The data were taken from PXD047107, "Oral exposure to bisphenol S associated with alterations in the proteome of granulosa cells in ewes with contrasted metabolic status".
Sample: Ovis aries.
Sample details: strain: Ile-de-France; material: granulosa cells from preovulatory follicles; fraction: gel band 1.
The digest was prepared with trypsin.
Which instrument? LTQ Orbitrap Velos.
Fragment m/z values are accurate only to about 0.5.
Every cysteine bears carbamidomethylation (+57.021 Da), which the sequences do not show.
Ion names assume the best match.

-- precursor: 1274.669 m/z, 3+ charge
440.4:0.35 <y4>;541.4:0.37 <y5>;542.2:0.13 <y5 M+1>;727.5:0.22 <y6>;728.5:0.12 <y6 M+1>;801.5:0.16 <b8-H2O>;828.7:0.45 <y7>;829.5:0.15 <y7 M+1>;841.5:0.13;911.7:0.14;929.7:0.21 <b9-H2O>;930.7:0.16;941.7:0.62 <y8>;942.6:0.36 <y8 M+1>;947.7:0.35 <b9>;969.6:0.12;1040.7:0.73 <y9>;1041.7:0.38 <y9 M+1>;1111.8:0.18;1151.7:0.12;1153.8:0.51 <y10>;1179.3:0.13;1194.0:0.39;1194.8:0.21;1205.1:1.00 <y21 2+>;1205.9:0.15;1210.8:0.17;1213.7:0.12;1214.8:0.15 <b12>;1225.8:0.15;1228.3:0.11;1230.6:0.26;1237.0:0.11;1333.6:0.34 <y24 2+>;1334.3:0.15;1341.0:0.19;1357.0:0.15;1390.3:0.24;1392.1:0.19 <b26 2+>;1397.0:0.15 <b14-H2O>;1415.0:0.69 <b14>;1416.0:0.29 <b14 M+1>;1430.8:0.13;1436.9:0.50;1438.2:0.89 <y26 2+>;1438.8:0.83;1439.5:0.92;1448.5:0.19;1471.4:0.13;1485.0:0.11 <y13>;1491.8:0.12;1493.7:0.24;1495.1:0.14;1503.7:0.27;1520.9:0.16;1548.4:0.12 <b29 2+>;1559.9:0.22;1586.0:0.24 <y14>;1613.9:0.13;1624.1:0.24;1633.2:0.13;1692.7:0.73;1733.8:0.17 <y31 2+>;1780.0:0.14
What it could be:
1. VTGVFTTLQPLGSIPPYNTEVTETTIVITWTPAPR and a sodium ion in place of a proton (+21.982 Da), position not fixed by the fragments - weak, 40%
Measured neutral mass: 3820.985 Da